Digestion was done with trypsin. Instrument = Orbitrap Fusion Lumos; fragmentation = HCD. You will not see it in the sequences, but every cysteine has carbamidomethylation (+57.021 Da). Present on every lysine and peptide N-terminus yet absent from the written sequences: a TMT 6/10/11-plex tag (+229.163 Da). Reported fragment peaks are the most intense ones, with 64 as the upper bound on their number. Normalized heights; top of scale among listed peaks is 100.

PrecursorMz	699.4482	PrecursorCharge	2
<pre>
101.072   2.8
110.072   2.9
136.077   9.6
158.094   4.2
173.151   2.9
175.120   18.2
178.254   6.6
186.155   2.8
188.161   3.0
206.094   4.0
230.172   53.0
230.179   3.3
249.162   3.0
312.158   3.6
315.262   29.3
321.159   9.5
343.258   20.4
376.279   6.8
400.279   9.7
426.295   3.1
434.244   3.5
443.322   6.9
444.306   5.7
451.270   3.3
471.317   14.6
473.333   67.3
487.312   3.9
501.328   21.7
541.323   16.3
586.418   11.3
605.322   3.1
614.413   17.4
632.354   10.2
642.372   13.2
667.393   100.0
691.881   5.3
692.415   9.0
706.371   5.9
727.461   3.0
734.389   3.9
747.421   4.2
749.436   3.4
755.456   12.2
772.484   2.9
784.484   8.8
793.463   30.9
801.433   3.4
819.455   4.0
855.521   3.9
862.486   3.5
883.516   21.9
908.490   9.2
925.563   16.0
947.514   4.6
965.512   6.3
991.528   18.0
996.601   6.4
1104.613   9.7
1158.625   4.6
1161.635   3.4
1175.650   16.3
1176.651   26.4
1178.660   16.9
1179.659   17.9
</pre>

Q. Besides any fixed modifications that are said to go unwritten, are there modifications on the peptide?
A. Negative.

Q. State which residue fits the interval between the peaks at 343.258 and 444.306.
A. That is a gap of 101.048, so it matches threonine (T) (residue mass 101.048).

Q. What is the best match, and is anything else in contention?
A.
  ITGIPVDPK (prob. 99%)

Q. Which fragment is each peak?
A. 376.279 -> y1, 473.333 -> y2, 784.484 -> y5, 343.258 -> b1, 444.306 -> b2, 501.328 -> b3, 614.413 -> b4, 925.563 -> b7, 426.295 -> b2-H2O, 315.262 -> a1, 586.418 -> a4, 312.158 -> int. PVD, 230.172 -> tag ion
Likely also present: LM(+15.99)DTLQLYR, 2+, precursor 699.39. Ions: 175.120 -> y1, 451.270 -> y3, 605.322 -> b3, 692.415 -> y5, 706.371 -> b4, 793.463 -> y6, 819.455 -> b5, 908.490 -> y7, 947.514 -> b6